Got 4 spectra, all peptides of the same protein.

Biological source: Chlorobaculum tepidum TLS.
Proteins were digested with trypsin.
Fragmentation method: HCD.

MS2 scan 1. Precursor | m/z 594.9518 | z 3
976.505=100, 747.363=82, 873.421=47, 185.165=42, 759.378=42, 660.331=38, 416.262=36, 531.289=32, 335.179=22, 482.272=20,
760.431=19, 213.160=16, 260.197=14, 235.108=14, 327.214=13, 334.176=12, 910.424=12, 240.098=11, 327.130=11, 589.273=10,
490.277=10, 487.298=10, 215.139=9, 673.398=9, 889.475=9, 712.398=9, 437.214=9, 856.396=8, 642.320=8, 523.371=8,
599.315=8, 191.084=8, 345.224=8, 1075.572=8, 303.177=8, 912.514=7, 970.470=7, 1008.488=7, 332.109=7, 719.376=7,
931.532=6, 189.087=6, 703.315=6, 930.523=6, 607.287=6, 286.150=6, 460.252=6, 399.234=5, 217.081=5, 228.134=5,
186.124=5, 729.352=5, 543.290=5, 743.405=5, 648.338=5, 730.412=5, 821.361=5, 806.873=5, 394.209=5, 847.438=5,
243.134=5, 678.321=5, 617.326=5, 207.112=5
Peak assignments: {"y(2) +QR": 303.177, "y(3) +L": 416.262, "y(4) +D": 531.289, "y(5) +E": 660.331, "y(6) +S": 747.363, "y(7) +Y": 910.424, "y(13)++": 806.873, "b(3) +AVR": 327.214, "b(4) +Y": 490.277, "b(7) +PGD": 759.378, "b(8) +N": 873.421, "b(8)++": 437.214, "y(2)-NH3": 286.150, "y(3)-NH3": 399.234, "y(5)-H2O": 642.320, "y(6)-H2O": 729.352, "precursor-NH3+++": 589.273, "int(SE-CO)": 189.087, "int(SE)": 217.081, "int(SED)": 332.109}
Candidate: AVRYPGDNYSEDLQR (99%)

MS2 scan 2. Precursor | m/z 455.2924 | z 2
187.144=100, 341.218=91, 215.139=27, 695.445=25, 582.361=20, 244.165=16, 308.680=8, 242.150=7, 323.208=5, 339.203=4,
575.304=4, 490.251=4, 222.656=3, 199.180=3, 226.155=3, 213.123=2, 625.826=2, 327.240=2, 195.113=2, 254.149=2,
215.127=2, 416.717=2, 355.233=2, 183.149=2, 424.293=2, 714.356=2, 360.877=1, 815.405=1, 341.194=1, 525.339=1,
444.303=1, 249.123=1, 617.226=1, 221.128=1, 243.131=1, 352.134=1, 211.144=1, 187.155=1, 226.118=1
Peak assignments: {"y(2) +PK": 244.165, "y(3) +P": 341.218, "y(5) +AL": 525.339, "y(6) +G": 582.361, "y(7) +L": 695.445, "b(2) +TL": 215.139, "y(2)-H2O": 226.155, "y(3)-H2O": 323.208, "a(2)": 187.144, "int(LP-CO)": 183.149, "int(PP)": 195.113, "int(LP)": 211.144, "int(LGA)": 242.150, "int(GALP)": 339.203, "int(LLGA)": 355.233}
Candidate: TLLGALPPK (99%)

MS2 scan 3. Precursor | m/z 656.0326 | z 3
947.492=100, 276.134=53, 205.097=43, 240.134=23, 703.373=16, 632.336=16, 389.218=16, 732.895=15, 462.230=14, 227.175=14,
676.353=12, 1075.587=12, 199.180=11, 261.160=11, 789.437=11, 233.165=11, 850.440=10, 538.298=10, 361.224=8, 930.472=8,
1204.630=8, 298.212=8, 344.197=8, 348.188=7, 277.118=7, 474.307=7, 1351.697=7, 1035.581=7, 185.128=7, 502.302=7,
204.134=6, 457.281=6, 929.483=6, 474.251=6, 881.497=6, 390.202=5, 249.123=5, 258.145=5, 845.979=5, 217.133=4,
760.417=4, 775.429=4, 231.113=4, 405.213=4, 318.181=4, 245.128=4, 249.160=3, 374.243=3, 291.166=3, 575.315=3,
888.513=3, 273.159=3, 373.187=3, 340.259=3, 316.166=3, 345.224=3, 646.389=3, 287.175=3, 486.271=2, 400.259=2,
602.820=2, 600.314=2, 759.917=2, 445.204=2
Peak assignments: {"y(2) +GK": 204.134, "y(3) +S": 291.166, "y(4) +G": 348.188, "y(5) +N": 462.230, "y(6) +I": 575.315, "y(7) +G": 632.336, "y(8) +A": 703.373, "y(9) +F": 850.440, "y(10) +P": 947.492, "y(10)++": 474.251, "y(11) +K": 1075.587, "y(11)++": 538.298, "y(12) +E": 1204.630, "y(12)++": 602.820, "y(13) +F": 1351.697, "y(13)++": 676.353, "y(14)++ +L": 732.895, "y(15)++ +L": 789.437, "y(16)++ +L": 845.979, "y(17)++ +A": 881.497, "b(2) +GF": 205.097, "b(3) +A": 276.134, "b(4) +L": 389.218, "b(5) +L": 502.302, "y(5)-NH3": 445.204, "y(10)-H2O": 929.483, "y(10)-NH3": 930.472, "a(4)": 361.224, "a(5)": 474.307, "int(AL)": 185.128, "int(LL-CO)": 199.180, "int(PF-CO)": 217.133, "int(LL)": 227.175, "int(LF-CO)": 233.165, "int(EK-H2O)": 240.134, "int(PF)": 245.128, "int(FE-CO)": 249.123, "int(EK)": 258.145, "int(LF)": 261.160, "int(FE)": 277.118, "int(ALL)": 298.212, "int(PFA)": 316.166, "int(LLL)": 340.259, "int(PFAG)": 373.187, "int(LLF)": 374.243, "int(LFE)": 390.202, "int(FEK)": 405.213, "int(PFAGI)": 486.271, "int(PFAGIN)": 600.314}
Candidate: GFALLLFEKPFAGINGSGK (99%)

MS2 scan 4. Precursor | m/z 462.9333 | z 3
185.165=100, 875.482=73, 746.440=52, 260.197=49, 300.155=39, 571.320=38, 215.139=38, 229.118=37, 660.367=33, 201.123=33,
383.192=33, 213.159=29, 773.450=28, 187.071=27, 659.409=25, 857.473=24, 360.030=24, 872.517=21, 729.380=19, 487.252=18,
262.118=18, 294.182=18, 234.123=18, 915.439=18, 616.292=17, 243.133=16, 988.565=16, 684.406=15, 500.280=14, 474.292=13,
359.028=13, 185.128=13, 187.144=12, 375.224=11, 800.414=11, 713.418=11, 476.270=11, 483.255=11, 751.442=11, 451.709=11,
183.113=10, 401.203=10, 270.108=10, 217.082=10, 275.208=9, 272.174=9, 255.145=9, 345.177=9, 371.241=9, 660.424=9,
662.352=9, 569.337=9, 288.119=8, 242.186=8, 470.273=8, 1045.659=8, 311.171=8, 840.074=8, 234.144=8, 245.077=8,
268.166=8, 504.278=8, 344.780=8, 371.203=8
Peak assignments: {"y(2) +LK": 260.197, "y(3) +D": 375.224, "y(4) +V": 474.292, "y(6) +GK": 659.409, "y(7) +S": 746.440, "y(8) +E": 875.482, "y(9) +I": 988.565, "b(2) +VL": 213.159, "y(2)-H2O": 242.186, "y(8)-H2O": 857.473, "a(2)": 185.165, "int(LDA)": 300.155, "int(AIES)": 401.203}
Candidate: VLDAIESGKVDLK (99%)

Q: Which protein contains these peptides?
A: Glutamine synthetase (glnA, Q8KCK4).

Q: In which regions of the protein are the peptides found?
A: TLLGALPPK (225-233), GFALLLFEKPFAGINGSGK (310-328), VLDAIESGKVDLK (407-419), AVRYPGDNYSEDLQR (515-529).

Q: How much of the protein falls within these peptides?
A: They account for 56 of the protein's 714 residues (8%).